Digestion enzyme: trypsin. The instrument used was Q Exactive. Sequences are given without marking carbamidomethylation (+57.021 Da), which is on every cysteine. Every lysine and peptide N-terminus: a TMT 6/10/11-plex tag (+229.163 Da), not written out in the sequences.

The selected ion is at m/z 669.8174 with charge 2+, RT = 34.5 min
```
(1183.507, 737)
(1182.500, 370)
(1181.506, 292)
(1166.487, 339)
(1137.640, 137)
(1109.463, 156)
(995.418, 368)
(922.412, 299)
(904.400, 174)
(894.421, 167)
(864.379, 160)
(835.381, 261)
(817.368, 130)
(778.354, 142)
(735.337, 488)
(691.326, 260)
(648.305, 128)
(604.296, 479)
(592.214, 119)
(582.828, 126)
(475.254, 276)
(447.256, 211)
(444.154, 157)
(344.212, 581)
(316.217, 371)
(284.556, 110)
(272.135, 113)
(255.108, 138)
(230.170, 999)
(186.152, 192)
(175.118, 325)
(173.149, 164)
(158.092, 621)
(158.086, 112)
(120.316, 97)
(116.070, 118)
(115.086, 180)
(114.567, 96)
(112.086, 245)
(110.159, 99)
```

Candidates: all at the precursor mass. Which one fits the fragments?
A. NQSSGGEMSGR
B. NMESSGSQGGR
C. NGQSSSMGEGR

Answer: B
Ion types: b and y; matched: 3 for A, 12 for B and 3 for C.

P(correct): 99%
What each peak is: imm(R-NH3) (112.086) | y1-NH3 (158.092) | y1 (175.118) | intact tag (230.170) | y3-NH3 (272.135) | a1 (316.217) | b1 (344.212) | a2 (447.256) | b2 (475.254) | b3 (604.296) | y7 (648.305) | b4 (691.326) | y8 (735.337) | b5 (778.354) | b6-H2O (817.368) | b6 (835.381) | y9 (864.379) | a7 (894.421) | b7-H2O (904.400) | b7 (922.412) | y10 (995.418)